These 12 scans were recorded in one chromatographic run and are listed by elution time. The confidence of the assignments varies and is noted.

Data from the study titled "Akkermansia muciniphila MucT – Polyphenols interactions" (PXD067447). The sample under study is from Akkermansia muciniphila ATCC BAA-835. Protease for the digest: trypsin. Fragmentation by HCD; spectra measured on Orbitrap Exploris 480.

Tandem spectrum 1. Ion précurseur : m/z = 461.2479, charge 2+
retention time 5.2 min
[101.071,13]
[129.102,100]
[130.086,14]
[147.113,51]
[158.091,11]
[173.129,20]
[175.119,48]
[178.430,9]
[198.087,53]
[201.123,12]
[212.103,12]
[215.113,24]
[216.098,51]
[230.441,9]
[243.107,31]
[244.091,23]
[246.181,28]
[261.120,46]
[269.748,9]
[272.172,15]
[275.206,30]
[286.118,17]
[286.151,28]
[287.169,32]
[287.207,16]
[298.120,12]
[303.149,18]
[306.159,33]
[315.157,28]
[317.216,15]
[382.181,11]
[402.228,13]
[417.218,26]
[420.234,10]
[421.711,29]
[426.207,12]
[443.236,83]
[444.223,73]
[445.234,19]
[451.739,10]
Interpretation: no reliable match

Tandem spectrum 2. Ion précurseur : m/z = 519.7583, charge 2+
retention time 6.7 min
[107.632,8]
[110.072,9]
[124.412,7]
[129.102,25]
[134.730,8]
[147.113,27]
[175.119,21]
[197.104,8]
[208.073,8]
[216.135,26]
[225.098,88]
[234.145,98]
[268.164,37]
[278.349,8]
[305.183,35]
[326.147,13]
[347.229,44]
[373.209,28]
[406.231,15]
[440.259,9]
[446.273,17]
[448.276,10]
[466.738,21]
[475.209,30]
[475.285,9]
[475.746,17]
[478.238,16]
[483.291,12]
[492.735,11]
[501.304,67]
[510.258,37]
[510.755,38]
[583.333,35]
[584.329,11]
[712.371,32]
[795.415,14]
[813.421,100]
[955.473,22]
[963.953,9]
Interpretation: no confident match

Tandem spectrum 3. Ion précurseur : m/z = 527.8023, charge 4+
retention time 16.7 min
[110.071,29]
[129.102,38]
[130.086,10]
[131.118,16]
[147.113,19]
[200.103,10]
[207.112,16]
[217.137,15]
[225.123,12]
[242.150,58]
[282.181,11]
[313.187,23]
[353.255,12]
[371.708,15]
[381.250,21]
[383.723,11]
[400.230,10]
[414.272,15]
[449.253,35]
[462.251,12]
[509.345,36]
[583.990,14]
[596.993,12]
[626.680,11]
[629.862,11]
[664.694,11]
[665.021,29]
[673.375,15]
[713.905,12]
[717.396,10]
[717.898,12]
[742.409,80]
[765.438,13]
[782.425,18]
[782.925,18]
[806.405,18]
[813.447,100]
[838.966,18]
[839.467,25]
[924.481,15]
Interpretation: GAPVVK(ac)AAYVPVTRDGAPGIK, probability 55%
Peak identities:
| m/z | ion |
|---|---|
| 147.113 | y1 |
| 414.272 | y4 |
| 813.447 | y8 |
| 129.102 | y1-18 |
| 130.086 | y1-17 |
| 717.898 | b14-17^2+ |
| 838.966 | b17-18^2+ |
| 839.467 | b17-17^2+ |
| 313.187 | internal K(ac)AA |

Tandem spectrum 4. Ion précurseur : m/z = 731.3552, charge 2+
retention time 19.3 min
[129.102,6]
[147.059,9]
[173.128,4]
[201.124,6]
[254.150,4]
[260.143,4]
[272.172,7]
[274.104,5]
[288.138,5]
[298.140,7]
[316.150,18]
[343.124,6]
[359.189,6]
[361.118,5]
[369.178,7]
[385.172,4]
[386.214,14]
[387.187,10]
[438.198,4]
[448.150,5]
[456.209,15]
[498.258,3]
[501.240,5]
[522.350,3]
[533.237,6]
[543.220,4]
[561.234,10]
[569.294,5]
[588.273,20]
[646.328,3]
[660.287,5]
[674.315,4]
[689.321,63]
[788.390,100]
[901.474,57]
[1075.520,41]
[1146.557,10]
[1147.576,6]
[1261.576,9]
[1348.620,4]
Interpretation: unassigned

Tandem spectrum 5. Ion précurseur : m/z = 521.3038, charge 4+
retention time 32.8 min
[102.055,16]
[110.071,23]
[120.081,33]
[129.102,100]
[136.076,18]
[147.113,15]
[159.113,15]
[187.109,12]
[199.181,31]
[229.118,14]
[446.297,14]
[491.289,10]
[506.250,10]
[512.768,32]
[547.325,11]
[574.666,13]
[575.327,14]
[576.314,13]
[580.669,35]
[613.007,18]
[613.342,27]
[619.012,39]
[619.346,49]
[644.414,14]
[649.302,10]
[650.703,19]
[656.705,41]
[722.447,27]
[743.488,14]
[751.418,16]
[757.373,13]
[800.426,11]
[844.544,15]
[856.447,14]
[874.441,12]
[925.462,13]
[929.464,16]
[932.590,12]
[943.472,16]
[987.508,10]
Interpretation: unknown

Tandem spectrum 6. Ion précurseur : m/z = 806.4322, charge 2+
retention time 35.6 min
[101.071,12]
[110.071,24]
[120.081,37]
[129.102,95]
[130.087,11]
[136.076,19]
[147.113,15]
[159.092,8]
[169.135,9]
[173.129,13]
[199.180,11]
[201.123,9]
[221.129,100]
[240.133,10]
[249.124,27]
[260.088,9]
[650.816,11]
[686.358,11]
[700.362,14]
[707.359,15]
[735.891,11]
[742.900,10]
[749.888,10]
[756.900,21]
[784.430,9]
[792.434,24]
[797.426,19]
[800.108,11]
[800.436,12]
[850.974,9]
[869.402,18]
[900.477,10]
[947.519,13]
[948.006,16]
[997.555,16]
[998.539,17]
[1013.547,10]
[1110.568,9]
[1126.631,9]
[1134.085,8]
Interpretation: no confident match

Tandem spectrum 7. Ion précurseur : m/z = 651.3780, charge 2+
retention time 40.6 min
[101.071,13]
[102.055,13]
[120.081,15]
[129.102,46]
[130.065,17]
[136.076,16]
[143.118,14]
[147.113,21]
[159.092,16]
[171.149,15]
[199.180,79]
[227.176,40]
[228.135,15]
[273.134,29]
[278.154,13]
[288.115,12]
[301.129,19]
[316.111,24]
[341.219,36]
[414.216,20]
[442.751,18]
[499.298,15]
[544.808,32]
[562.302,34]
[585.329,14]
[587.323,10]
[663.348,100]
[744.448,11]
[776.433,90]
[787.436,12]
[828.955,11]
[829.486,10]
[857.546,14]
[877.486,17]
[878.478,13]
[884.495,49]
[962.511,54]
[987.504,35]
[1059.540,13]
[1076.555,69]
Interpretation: unknown

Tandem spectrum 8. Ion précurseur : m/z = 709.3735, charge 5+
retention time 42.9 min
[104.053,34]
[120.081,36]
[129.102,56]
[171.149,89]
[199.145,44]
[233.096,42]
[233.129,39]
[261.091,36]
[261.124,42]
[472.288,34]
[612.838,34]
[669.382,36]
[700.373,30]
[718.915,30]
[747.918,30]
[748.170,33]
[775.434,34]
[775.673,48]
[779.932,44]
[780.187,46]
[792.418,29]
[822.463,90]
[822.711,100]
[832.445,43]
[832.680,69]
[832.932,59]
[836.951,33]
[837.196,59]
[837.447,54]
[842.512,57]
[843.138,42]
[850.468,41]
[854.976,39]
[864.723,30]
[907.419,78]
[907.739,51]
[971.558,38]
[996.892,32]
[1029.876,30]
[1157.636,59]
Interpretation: VVEQSTEDIKASTWDAAADKVIRVYEHVLNR, probability 50%
Peak identities:
| m/z | ion |
|---|---|
| 1029.876 | y27^3+ |
| 199.145 | b2 |
| 907.419 | b17-18^2+ |
| 171.149 | a2 |

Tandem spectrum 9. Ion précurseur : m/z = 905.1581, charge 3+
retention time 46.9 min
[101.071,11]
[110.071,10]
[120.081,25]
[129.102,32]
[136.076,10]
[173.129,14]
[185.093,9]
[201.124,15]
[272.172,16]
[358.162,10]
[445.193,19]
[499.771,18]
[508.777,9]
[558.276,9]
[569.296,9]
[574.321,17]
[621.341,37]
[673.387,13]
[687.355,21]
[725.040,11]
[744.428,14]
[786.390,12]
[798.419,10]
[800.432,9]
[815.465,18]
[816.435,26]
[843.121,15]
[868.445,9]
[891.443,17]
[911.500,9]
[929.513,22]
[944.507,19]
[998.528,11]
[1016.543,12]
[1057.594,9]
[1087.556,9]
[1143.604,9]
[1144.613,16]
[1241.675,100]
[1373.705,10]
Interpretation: unknown

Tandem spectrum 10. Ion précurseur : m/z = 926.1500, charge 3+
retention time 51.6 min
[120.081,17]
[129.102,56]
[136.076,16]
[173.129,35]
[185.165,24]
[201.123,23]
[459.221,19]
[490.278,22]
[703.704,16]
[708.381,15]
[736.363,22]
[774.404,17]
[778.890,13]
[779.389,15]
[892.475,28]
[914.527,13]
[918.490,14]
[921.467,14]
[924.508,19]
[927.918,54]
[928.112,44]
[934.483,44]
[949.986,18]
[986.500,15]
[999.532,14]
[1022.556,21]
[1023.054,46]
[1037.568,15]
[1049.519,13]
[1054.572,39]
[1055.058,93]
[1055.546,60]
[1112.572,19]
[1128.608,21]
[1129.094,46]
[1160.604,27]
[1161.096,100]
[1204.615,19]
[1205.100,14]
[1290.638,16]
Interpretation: no reliable match

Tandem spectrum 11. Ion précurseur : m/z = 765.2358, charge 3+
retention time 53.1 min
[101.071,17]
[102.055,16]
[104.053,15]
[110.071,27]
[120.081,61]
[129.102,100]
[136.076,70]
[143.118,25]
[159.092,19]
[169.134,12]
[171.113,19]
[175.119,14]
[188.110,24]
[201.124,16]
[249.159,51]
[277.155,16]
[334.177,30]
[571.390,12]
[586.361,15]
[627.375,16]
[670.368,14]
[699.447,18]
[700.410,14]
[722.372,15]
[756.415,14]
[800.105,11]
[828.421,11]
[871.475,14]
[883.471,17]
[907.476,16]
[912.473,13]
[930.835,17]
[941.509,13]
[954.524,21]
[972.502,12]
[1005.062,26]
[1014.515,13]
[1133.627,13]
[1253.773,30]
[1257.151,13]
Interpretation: not identified

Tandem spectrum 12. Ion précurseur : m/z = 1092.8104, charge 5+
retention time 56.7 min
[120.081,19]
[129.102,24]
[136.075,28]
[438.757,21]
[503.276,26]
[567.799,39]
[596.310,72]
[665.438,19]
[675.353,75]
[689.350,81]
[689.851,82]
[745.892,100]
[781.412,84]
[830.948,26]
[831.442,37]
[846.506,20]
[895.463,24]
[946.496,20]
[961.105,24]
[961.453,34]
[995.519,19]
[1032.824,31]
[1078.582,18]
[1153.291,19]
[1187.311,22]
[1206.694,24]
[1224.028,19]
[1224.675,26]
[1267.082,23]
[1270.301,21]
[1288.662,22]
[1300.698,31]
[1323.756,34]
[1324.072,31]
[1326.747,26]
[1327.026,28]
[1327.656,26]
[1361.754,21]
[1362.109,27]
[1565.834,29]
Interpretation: no confident match